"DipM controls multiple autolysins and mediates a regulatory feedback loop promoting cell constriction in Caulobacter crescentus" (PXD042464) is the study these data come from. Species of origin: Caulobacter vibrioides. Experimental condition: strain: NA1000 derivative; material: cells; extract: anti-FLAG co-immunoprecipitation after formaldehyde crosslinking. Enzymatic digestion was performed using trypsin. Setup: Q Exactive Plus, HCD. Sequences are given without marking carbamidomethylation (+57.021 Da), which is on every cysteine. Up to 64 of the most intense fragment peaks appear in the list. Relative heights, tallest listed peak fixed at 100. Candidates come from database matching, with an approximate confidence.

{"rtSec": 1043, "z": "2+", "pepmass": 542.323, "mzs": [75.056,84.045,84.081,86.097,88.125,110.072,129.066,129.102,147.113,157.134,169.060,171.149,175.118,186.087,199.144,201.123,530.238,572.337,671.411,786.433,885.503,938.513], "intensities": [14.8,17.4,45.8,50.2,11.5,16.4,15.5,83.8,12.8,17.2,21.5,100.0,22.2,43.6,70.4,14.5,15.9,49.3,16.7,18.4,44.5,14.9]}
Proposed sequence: VVVDVPAEKK (0.99)
Modifications: none
Bonds covered: 5 of 9
Organism: Caulobacter vibrioides
Precursor neutral mass: 1082.631 Da
Assigned peaks:
84.045 → imm. E-H2O
84.081 → imm. K-NH3
129.102 → y1-H2O
147.113 → y1
171.149 → a2
199.144 → b2
572.337 → y5
671.411 → y6
786.433 → y7
885.503 → y8